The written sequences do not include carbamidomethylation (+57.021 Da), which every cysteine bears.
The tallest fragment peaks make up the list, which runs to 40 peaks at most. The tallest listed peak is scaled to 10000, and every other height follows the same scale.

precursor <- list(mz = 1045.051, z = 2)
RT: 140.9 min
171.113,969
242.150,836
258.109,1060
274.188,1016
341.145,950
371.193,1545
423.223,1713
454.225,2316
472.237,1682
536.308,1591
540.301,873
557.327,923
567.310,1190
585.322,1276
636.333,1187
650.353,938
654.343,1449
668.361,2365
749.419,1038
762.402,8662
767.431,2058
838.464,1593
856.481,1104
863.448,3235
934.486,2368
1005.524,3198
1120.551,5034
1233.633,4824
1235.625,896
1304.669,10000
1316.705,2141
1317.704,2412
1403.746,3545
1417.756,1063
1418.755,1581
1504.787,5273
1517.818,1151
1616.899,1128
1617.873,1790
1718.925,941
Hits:
- LGAETLTVALDAATPELFEK	high, 90%
Elemental formula: C94H153N21O32
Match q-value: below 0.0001
From protein: Radical SAM core domain-containing protein (aq_1958, O67770)
Position in protein: 154-173
Taxon: Aquifex aeolicus
Neutral mass: 2088.087 Da
Stretches of unproven order: L1-G2, P15-E16, F18-K20
Matched peaks: 1304.669 is y12 | 762.402 is y6 | 1504.787 is y14 | 1120.551 is y10 | 1233.633 is y11 | 1403.746 is y13 | 863.448 is y7 | 1005.524 is y9 | 934.486 is y8 | 668.361 is b7-H2O | 454.225 is b5-H2O | 767.431 is b8-H2O | 1617.873 is y15 | 423.223 is y3 | 472.237 is b5 | 838.464 is b9-H2O | 536.308 is y4 | 371.193 is b4 | 585.322 is b6 | 567.310 is b6-H2O | 856.481 is b9 | 258.109 is internal GAE | 171.113 is b2 | 1718.925 is y16 | 557.327 is a6 | 242.150 is b3

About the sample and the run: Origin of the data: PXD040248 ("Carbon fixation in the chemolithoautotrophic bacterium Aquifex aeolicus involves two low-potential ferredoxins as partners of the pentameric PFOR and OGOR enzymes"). The material is from Aquifex aeolicus. Recorded for this sample: strain: VF5; material: cells; medium: SME mineral medium with thiosulfate under H2/CO2; time: late exponential phase; extract: total protein extract (5% SDS), S-Trap digestion. The proteins had been digested by trypsin. Peptides were fragmented with HCD and the spectra were recorded on Q Exactive.